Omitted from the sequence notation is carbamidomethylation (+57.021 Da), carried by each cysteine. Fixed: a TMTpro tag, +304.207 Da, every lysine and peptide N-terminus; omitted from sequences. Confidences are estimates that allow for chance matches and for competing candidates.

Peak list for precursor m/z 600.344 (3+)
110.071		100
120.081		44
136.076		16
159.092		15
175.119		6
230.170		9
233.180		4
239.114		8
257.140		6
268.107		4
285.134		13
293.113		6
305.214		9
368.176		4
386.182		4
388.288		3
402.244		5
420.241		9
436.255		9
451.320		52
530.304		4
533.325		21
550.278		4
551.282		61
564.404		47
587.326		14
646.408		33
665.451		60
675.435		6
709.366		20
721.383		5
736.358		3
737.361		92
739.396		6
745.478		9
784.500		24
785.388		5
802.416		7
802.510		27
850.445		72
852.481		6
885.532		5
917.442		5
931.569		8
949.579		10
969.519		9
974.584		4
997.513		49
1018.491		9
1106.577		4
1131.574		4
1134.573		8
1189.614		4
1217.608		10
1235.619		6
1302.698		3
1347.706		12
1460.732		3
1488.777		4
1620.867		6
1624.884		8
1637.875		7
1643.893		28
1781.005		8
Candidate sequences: {"MDWIFHTIK": "99%"}
Modifications: only the fixed ones
Elemental formula: C73[13C]14H133N15[15N]4O19S
Cleavages seen: 8 of 8
Order not fixed by the main ion series: none
Annotation: {"imm H": 110.071, "imm F": 120.081, "imm W": 159.092, "int. HT": 239.114, "int. FH-28": 257.140, "int. FH": 285.134, "tag ion": 305.214, "int. FHT": 386.182, "b(1)": 436.255, "y(1)": 451.320, "b(2)": 551.282, "y(2)": 564.404, "y(3)": 665.451, "a(3)": 709.366, "b(3)": 737.361, "y(4)-18": 784.500, "y(4)": 802.510, "b(4)": 850.445, "y(5)-18": 931.569, "y(5)": 949.579, "a(5)": 969.519, "b(5)": 997.513, "a(6)": 1106.577, "b(6)": 1134.573, "b(7)-18": 1217.608, "b(7)": 1235.619}

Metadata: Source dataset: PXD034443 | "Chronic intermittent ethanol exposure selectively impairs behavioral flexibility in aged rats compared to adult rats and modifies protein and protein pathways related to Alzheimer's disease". organism=Rattus norvegicus. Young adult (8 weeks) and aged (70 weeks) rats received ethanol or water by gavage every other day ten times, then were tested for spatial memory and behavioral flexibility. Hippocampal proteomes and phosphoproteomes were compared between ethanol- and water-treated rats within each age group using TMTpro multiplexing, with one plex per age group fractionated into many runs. Sample details: material: hippocampus; time: young adult (8 weeks old at start); tmt mix: ethanol gavage and water gavage rats; fraction: 22. Proteins were digested with trypsin. Acquisition instrument: Q Exactive HF.